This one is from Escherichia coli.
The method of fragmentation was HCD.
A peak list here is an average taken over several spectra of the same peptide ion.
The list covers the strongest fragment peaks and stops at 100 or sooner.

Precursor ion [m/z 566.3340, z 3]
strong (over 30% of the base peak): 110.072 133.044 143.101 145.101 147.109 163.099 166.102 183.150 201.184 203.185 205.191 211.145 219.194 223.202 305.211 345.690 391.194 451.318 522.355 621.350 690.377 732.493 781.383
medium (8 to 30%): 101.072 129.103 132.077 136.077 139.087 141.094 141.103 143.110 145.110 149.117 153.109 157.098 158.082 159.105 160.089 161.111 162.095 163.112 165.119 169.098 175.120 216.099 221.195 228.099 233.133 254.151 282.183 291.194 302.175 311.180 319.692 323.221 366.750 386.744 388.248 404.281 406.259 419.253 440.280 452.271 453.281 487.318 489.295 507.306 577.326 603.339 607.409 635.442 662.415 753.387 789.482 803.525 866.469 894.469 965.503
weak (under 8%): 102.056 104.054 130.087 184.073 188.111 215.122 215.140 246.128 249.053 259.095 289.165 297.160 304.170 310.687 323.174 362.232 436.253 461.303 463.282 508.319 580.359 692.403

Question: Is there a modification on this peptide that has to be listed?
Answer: Yes. Modification list: an iTRAQ 8-plex tag on the N-terminus, carbamidomethylation on C4 and an iTRAQ 8-plex tag on K10.

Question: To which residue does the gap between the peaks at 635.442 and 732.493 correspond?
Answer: It works out to 97.051, which fits proline (P) (residue mass 97.053).

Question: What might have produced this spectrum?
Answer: [+304.2054]-TTNC[+57.0215]LAPLAK[+304.2054]
Certainty: 99%
Other candidates: n/a

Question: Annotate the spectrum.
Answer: 133.044 [imm. C(cam)]; 282.183 [internal LAP]; 305.211 [cleaved tag]; 366.750 [y4++]; 406.259 [b1]; 451.318 [y1]; 489.295 [b2-H2O]; 507.306 [b2]; 522.355 [y2]; 603.339 [b3-H2O]; 621.350 [b3]; 635.442 [y3]; 732.493 [y4]; 753.387 [a4]; 781.383 [b4]; 803.525 [y5]; 866.469 [a5]; 894.469 [b5]; 965.503 [b6]

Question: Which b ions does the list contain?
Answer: b1, b2, b3, b4, b5 and b6.